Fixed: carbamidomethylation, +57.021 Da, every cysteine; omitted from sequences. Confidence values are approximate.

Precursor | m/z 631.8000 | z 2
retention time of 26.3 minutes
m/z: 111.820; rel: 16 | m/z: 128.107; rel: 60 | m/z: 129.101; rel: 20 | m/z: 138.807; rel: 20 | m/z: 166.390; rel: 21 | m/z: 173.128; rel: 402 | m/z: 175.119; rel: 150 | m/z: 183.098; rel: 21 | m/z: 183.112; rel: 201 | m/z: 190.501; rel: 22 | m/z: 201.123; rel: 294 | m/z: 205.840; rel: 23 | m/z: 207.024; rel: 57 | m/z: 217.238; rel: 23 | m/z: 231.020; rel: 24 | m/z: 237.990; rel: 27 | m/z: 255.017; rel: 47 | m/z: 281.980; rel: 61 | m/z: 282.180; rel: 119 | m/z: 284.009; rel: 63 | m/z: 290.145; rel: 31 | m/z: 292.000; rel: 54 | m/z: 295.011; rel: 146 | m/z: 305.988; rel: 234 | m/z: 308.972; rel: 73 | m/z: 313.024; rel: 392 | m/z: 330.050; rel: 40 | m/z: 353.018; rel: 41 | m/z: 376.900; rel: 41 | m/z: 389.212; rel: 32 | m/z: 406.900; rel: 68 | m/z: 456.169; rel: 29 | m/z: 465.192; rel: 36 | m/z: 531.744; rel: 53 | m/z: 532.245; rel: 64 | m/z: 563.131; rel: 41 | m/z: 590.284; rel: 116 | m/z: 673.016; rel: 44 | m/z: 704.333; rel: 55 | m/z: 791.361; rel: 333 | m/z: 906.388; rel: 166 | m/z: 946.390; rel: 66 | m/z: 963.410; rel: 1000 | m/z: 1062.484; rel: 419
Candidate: VTVGDSNSNVN[+0.9840]R (confident)
Molecular formula: C49H83N17O22
Precursor mass error: -3.5 ppm
Matched intensity: 67%
Observed mass: 1261.585 Da
Order not fixed by the main ion series: V1-T2, S8-N9
Annotated peaks:
963.410,y9
1062.484,y10
173.128,a2
791.361,y7
201.123,b2
183.112,b2-18
906.388,y8
175.119,y1
282.180,b3-18
590.284,y5
946.390,y9-17
532.245,y10(2+) isotope
704.333,y6
531.744,y10(2+)
389.212,y3
290.145,y2

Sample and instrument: Species of origin: Homo sapiens. MS2 fragmentation method: HCD.